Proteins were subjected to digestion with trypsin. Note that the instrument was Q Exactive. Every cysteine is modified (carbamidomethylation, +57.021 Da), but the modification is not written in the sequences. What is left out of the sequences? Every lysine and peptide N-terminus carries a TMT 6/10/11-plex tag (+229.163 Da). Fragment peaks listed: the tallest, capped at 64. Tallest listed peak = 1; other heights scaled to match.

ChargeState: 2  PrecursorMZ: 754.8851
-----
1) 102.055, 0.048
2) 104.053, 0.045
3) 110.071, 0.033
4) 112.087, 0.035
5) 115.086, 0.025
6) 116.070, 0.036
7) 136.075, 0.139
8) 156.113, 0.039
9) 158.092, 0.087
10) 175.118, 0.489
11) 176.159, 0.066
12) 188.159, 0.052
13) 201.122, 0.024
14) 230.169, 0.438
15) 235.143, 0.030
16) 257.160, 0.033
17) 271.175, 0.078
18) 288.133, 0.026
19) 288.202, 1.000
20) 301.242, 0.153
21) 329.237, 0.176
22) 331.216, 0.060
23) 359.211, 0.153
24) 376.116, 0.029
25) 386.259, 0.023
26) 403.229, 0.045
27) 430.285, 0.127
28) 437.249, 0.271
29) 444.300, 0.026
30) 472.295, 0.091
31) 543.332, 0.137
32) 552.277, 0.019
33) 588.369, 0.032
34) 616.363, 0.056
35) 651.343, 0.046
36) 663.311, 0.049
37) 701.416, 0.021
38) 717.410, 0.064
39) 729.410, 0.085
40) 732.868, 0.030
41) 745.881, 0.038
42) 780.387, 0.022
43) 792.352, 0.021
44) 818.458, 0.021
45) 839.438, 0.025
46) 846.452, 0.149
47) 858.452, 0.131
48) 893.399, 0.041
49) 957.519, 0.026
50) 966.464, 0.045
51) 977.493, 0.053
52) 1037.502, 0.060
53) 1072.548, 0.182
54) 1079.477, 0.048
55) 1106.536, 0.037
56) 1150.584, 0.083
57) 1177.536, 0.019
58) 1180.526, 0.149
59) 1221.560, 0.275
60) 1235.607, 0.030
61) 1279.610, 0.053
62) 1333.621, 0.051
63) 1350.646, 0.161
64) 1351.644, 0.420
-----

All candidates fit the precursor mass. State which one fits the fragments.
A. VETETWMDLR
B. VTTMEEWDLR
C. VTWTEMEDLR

Choice C, VTWTEMEDLR. Looking at matched b and y ions, we get 7 for A, 9 for B and 16 for C.

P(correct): 99%
Peak assignments: 175.118 y1; 288.202 y2; 403.229 y3; 663.311 y5; 792.352 y6; 893.399 y7; 1079.477 y8; 1180.526 y9; 329.237 b1; 430.285 b2; 616.363 b3; 717.410 b4; 846.452 b5; 977.493 b6; 1106.536 b7; 1221.560 b8; 158.092 y1-17; 271.175 y2-17; 301.242 a1; 588.369 a3; 818.458 a5; 745.881 prec-18^2; 288.133 int(TW); 376.116 int(MED); 102.055 immonium E; 104.053 immonium M; 112.087 immonium R-17; 230.169 tag ion